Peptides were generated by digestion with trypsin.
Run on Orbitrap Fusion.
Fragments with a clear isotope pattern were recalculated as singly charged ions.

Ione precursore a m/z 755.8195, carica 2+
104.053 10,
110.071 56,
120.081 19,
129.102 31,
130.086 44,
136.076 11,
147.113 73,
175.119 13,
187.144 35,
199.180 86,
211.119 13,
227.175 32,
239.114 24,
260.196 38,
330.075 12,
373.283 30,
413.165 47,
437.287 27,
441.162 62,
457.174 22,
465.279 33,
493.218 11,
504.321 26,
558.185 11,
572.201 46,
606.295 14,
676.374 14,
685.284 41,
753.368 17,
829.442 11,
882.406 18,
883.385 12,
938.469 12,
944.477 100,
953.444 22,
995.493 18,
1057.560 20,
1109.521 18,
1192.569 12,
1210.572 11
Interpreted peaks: 953.444: y8, 120.081: imm F, 882.406: y7, 753.368: y6, 606.295: y5, 175.119: y1, 330.075: b3, 558.185: b5, 493.218: y4
Ranking:
#1 C(+39.99)GELDAEFLC(+57.02)SAR: 0.40
Precursor neutral mass: 1509.624 Da